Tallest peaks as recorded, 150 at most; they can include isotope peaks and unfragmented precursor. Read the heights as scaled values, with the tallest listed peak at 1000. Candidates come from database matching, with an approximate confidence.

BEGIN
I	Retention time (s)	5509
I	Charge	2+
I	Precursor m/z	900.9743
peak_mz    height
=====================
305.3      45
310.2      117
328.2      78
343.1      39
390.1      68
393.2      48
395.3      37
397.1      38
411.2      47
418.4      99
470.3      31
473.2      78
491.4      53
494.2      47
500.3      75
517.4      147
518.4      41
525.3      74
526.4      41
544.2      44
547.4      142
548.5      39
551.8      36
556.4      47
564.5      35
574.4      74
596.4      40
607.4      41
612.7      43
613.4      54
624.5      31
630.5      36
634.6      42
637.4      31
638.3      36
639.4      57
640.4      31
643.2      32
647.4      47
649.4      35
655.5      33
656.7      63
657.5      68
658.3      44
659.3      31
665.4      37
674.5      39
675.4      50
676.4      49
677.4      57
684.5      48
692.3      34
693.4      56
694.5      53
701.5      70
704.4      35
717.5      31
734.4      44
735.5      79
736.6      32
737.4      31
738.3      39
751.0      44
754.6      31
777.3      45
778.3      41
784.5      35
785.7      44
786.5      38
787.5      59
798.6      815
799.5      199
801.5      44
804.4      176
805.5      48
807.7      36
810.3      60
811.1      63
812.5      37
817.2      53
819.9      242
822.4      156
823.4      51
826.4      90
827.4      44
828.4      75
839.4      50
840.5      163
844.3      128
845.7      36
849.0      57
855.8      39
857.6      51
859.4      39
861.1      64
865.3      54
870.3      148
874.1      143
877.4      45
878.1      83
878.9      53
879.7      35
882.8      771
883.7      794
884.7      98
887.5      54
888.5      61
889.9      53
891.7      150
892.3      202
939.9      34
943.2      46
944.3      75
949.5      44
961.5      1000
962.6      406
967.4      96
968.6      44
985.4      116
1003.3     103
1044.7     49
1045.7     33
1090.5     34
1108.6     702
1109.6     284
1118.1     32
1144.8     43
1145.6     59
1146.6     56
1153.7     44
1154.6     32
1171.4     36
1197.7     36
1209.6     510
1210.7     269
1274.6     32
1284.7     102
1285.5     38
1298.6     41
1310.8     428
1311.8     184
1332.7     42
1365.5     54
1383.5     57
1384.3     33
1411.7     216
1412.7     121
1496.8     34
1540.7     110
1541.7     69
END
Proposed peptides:
1) YPETTTFYPAIVIGTK 99%
Calculated monoisotopic mass: 1799.9346 Da | Backbone bonds with an ion: 13 of 15 | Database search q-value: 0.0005 | Residues the ladder does not order: G14-K16
Peak identities:
mz,ion
961.5,y9
798.6,y8
1108.6,y10
1209.6,y11
1310.8,y12
962.6,y9 iso1
1109.6,y10 iso1
1210.7,y11 iso1
819.9,y15++
1411.7,y13
799.5,y8 iso1
1311.8,y12 iso1
840.5,b7
822.4,b7-H2O
517.4,y5
1412.7,y13 iso1
985.4,b8-H2O
1540.7,y14
1003.3,b8
1284.7,b11
418.4,y4
473.2,b4-H2O
701.5,y7
1541.7,y14 iso1
390.1,b3
693.4,b6
613.4,y6-NH3
823.4,b7-H2O iso1
518.4,y5 iso1
1285.5,b11 iso1
665.4,a6
630.5,y6
1496.8,b13

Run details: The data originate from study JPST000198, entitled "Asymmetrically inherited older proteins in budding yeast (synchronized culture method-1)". The sample was prepared from Saccharomyces cerevisiae. Experimental condition: material: mother cells; treatment: alpha-factor synchronization; time: one cell cycle after G1 release; fraction: fraction 11. enzyme=trypsin. Run on LTQ Orbitrap. Fragment tolerance: 0.5 m/z.